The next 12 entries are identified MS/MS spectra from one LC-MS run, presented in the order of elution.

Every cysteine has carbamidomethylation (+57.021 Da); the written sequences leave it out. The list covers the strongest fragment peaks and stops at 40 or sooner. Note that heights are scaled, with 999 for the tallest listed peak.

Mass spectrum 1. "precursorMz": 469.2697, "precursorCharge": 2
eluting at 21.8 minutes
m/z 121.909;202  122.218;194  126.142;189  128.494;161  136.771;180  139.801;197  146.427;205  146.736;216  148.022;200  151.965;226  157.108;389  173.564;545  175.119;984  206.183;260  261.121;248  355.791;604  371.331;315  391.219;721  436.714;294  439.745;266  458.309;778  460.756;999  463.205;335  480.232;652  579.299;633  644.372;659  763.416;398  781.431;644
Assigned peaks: 157.108 -> y1-H2O; 175.119 -> y1; 391.219 -> y7^2; 458.309 -> y4; 460.756 -> p-NH3^2; 463.205 -> b4-NH3; 480.232 -> b4; 579.299 -> b5; 644.372 -> y6; 763.416 -> b7; 781.431 -> y7
What it could be:
* RHADVIAR, probability 99%

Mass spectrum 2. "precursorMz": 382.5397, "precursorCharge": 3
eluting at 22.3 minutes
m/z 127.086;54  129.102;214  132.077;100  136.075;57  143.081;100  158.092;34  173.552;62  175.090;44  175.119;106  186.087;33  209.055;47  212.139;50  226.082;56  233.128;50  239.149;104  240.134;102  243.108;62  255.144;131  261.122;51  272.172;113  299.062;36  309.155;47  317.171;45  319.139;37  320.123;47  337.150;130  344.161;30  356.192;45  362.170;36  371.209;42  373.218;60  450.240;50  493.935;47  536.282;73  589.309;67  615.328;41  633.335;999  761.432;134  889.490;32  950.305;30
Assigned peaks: 136.075 -> imm Y; 143.081 -> b2; 158.092 -> y1-NH3; 175.119 -> y1; 186.087 -> AN internal; 233.128 -> PY-CO internal; 243.108 -> NQ internal; 255.144 -> y2-NH3; 261.122 -> PY internal; 272.172 -> y2; 317.171 -> y5^2; 344.161 -> PYT-H2O internal; 356.192 -> y3-NH3; 362.170 -> PYT internal; 373.218 -> y3; 536.282 -> y4; 615.328 -> y5-H2O; 633.335 -> y5; 761.432 -> y6; 889.490 -> y7
What it could be:
* AANQKPYTPR, probability 99%

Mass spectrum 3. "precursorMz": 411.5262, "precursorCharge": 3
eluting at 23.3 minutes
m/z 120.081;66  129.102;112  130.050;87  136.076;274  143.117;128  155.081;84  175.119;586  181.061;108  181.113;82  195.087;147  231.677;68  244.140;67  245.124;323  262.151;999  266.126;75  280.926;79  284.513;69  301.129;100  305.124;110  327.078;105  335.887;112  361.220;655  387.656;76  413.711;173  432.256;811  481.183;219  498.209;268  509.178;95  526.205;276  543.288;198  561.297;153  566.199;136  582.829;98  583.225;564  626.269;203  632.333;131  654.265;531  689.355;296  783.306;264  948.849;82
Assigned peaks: 136.076 -> imm Y; 175.119 -> y1; 181.113 -> y3^2; 195.087 -> HG internal; 244.140 -> y2-H2O; 245.124 -> y2-NH3; 262.151 -> y2; 266.126 -> HGA internal; 301.129 -> YH internal; 361.220 -> y3; 413.711 -> y8^2; 432.256 -> y4; 526.205 -> b4-H2O; 543.288 -> y5-H2O; 561.297 -> y5; 583.225 -> b5-H2O; 632.333 -> y6; 654.265 -> b6-H2O; 689.355 -> y7; 783.306 -> b7-H2O
What it could be:
* ENYHGAEAVSR, probability 99%

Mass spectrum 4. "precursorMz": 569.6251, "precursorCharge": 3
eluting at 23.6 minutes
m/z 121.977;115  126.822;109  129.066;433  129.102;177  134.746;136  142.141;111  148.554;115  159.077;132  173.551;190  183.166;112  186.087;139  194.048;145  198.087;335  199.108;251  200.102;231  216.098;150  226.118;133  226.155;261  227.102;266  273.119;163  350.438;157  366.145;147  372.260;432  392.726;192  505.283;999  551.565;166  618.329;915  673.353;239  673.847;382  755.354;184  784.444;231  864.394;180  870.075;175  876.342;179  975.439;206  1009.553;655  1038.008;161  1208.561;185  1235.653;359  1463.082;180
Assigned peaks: 129.066 -> b2; 129.102 -> y1-H2O; 159.077 -> SA internal; 186.087 -> b3; 198.087 -> AGS-H2O internal; 199.108 -> PE-CO internal; 200.102 -> AQ internal; 216.098 -> AGS internal; 226.118 -> QP internal; 226.155 -> PK internal; 227.102 -> PE internal; 273.119 -> b4; 372.260 -> y3; 392.726 -> y6^2; 505.283 -> y8^2; 618.329 -> y10^2; 673.353 -> y11-H2O^2; 673.847 -> y11-NH3^2; 784.444 -> y6; 1009.553 -> y8; 1235.653 -> y10
What it could be:
* GAGSAQPEPQHFQPKK, probability 90%

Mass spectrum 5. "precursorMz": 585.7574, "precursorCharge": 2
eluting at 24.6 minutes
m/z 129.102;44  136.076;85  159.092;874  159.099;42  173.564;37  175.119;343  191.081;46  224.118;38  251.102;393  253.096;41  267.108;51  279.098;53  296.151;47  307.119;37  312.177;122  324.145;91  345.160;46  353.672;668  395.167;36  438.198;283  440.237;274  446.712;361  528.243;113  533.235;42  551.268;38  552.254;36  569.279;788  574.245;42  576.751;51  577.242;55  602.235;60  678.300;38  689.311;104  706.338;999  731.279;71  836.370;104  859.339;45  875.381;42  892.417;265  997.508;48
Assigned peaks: 136.076 -> imm Y; 159.092 -> imm W; 175.119 -> y1; 251.102 -> a2; 267.108 -> HE internal; 279.098 -> b2; 296.151 -> WH-CO internal; 312.177 -> y2; 324.145 -> WH internal; 345.160 -> y5-NH3^2; 353.672 -> y5^2; 395.167 -> HEQ internal; 438.198 -> y6-NH3^2; 440.237 -> y3; 446.712 -> y6^2; 528.243 -> y7^2; 551.268 -> y4-H2O; 552.254 -> y4-NH3; 569.279 -> y4; 574.245 -> a4; 576.751 -> p-H2O^2; 577.242 -> p-NH3^2; 602.235 -> b4; 689.311 -> y5-NH3; 706.338 -> y5; 731.279 -> b5; 859.339 -> b6; 892.417 -> y6
What it could be:
* DYWHEQHR, probability 99%

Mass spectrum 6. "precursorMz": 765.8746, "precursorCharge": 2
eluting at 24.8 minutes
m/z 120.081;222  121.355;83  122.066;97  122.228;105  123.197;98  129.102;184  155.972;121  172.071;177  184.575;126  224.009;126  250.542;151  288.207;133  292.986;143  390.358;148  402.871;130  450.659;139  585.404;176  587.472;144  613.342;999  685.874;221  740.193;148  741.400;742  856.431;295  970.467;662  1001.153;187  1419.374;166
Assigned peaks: 120.081 -> imm F; 172.071 -> b2; 288.207 -> y2; 613.342 -> y6; 741.400 -> y7; 856.431 -> y8; 970.467 -> y9
What it could be:
* GNFNKNDQPGGNLR, probability 90%

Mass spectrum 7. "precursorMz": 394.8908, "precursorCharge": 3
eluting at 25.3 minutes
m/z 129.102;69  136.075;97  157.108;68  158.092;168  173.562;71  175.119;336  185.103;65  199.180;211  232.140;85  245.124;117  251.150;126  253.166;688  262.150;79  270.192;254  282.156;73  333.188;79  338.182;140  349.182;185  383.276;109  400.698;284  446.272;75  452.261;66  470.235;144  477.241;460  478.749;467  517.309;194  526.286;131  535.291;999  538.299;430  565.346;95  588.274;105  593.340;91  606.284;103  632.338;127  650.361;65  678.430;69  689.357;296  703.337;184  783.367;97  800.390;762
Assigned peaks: 157.108 -> y1-H2O; 158.092 -> y1-NH3; 175.119 -> y1; 199.180 -> a2; 245.124 -> y2-NH3; 262.150 -> y2; 270.192 -> LR internal; 349.182 -> y3; 383.276 -> b3; 400.698 -> y8^2; 470.235 -> y9-NH3^2; 477.241 -> y5; 478.749 -> y9^2; 526.286 -> y10-H2O^2; 535.291 -> y10^2; 588.274 -> y6-H2O; 606.284 -> y6; 703.337 -> y7; 783.367 -> y8-NH3; 800.390 -> y8
What it could be:
* ILRPPEGASSR, probability 99%

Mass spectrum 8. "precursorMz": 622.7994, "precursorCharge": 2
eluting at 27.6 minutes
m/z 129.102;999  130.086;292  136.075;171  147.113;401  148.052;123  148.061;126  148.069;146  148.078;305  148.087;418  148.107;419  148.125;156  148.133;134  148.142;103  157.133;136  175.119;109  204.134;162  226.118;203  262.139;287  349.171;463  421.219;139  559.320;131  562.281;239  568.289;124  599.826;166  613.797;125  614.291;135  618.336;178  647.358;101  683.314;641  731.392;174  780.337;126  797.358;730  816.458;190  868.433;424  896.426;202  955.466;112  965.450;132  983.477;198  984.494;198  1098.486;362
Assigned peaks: 129.102 -> y1-H2O; 130.086 -> y1-NH3; 136.075 -> imm Y; 147.113 -> y1; 262.139 -> y2; 349.171 -> y3; 421.219 -> b3; 562.281 -> y5; 568.289 -> b4; 613.797 -> p-H2O^2; 614.291 -> p-NH3^2; 683.314 -> b5; 780.337 -> b6-NH3; 797.358 -> b6; 868.433 -> a7; 896.426 -> b7; 965.450 -> b8-H2O; 1098.486 -> b9
What it could be:
* RTYFDNVSDK, probability 99%

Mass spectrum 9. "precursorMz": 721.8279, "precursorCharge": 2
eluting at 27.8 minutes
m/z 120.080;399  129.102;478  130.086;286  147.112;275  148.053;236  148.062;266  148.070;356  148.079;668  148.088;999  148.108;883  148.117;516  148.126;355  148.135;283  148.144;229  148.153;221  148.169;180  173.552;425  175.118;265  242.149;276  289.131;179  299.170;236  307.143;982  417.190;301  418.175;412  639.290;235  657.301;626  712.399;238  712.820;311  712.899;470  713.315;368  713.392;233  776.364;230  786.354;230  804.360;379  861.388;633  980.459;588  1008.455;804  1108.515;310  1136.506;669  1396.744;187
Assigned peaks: 120.080 -> imm F; 129.102 -> y1-H2O; 130.086 -> y1-NH3; 147.112 -> y1; 289.131 -> y2-H2O; 307.143 -> y2; 417.190 -> y3-H2O; 418.175 -> y3-NH3; 639.290 -> y5; 657.301 -> b5; 712.820 -> p-H2O^2; 713.315 -> p-NH3^2; 776.364 -> a6; 786.354 -> y6; 804.360 -> b6; 861.388 -> b7; 980.459 -> a8; 1008.455 -> b8; 1108.515 -> a9; 1136.506 -> b9
What it could be:
* ERQENFGFQCK, probability 99%

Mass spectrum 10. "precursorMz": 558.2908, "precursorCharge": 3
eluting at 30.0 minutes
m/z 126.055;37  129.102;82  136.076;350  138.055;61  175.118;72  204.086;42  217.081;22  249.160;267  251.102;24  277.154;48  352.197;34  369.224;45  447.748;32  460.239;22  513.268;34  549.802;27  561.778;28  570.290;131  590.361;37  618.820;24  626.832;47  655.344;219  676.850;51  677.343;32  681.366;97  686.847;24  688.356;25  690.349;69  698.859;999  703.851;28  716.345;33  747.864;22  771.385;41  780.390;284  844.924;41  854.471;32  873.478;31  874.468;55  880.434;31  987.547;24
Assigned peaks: 136.076 -> imm Y; 175.118 -> y1; 249.160 -> a2; 251.102 -> YS internal; 277.154 -> b2; 352.197 -> y3-NH3; 369.224 -> y3; 447.748 -> y8^2; 513.268 -> y9^2; 561.778 -> y10-NH3^2; 570.290 -> y10^2; 626.832 -> y11^2; 655.344 -> y12^2; 681.366 -> y6; 690.349 -> y13-NH3^2; 698.859 -> y13^2; 771.385 -> y14-H2O^2; 780.390 -> y14^2
What it could be:
* LYSGLNMGRPNTPPR, probability 99%

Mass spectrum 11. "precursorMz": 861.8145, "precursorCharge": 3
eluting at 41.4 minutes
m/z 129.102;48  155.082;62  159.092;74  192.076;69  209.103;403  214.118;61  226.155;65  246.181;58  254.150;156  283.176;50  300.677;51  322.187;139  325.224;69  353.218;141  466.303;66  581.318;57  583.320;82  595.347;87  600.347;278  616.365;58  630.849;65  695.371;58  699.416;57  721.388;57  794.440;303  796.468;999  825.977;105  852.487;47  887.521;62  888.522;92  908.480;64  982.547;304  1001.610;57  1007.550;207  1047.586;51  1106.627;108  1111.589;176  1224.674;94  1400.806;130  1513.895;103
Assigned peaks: 155.082 -> PG internal; 159.092 -> imm W; 214.118 -> b2; 254.150 -> VPG internal; 283.176 -> a3; 300.677 -> y5^2; 353.218 -> VVPG internal; 466.303 -> PGVVL internal; 581.318 -> b12^2; 583.320 -> b6; 595.347 -> PGVVLE internal; 600.347 -> y5; 630.849 -> b13^2; 699.416 -> y6; 796.468 -> y7; 908.480 -> b9; 982.547 -> y8; 1007.550 -> b10; 1111.589 -> y9; 1224.674 -> y10
What it could be:
* VNPGKSPEVVPGVVLEWPVPTVQR, probability 99%

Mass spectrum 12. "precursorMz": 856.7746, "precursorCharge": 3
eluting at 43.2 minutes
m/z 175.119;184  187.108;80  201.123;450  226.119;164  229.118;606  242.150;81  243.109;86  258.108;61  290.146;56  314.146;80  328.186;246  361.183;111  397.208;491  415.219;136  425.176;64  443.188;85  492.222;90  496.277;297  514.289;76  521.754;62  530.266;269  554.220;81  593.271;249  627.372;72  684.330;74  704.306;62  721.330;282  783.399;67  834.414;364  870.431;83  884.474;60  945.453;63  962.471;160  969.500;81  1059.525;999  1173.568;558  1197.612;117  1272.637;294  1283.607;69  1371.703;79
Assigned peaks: 175.119 -> y1; 187.108 -> VS internal; 201.123 -> a2; 226.119 -> PQ internal; 229.118 -> b2; 242.150 -> LQ internal; 243.109 -> NQ internal; 258.108 -> QE internal; 290.146 -> y2; 314.146 -> ANQ internal; 328.186 -> b3; 361.183 -> y3; 397.208 -> b4-H2O; 415.219 -> b4; 443.188 -> QEAN internal; 492.222 -> y4; 496.277 -> b5-H2O; 514.289 -> b5; 521.754 -> y9-NH3^2; 530.266 -> y9^2; 593.271 -> y5; 627.372 -> b6; 704.306 -> y6-NH3; 721.330 -> y6; 834.414 -> y7; 884.474 -> b8; 945.453 -> y8-NH3; 962.471 -> y8; 1059.525 -> y9; 1173.568 -> y10; 1197.612 -> b11; 1272.637 -> y11; 1371.703 -> y12
What it could be:
* DLVSVLQEANQVVNPQLQTMADR, probability 99%

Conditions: Cleaved with trypsin. Instrument | Orbitrap Fusion.